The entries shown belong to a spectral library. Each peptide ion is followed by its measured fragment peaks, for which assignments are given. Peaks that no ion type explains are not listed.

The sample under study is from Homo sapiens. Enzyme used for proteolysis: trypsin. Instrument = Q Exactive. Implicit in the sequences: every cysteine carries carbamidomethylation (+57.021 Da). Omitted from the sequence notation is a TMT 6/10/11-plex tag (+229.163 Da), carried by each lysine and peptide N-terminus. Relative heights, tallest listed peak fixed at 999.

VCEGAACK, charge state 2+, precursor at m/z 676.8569
230.170	999	whole tag
301.243	242	a1
329.239	183	b1
376.275	170	y1
489.269	55	b2
536.308	77	y2
590.313	65	a3
607.345	189	y3
618.313	70	b3
735.409	143	y5
746.373	71	b5
817.404	61	b6
1024.470	183	y7
Confidence: 99%

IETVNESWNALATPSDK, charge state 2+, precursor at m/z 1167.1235
159.092	115	imm W
230.170	999	whole tag
315.260	194	a1
343.255	210	b1
376.276	627	y1
472.296	331	b2
545.345	107	a3
573.345	324	b3
672.413	167	b4
675.386	545	y4
776.436	110	y5
786.454	171	b5
915.497	136	b6
984.518	124	b7-H2O
1002.531	160	b7
Confidence: 99%

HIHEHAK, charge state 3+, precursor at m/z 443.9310
102.055	33	imm E
110.071	999	imm H
181.108	61	internal-HA-CO
209.103	100	internal-HA
223.155	36	internal-IH-CO
230.170	771	whole tag
239.114	67	internal-HE-CO
249.098	107	internal-HE-H2O
251.151	45	internal-IH
267.108	118	internal-HE
309.190	68	b3^2
339.234	148	a1
367.229	824	b1
373.712	26	b4^2
376.275	445	y1
425.740	31	y5^2
442.242	33	b5^2
447.312	729	y2
452.318	104	a2
480.313	522	b2
584.372	413	y3
589.376	71	a3
617.371	125	b3
713.415	74	y4
718.421	39	a4
746.414	105	b4
Confidence: 99%

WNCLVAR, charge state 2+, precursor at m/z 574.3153
112.087	88	imm R-NH3
133.043	55	imm C(cam)
157.108	46	y1-H2O
158.092	142	y1-NH3
175.119	685	y1
229.130	104	y2-NH3
230.170	999	whole tag
246.156	56	y2
345.226	21	y3
388.166	66	internal-NCL
416.250	68	b1
458.307	36	y4
530.292	130	b2
565.797	34	parent-NH3^2
618.342	18	y5
662.327	78	a3
690.324	322	b3
715.358	20	y6-NH3
732.378	137	y6
775.409	83	a4
803.407	339	b4
902.476	164	b5
Confidence: 99%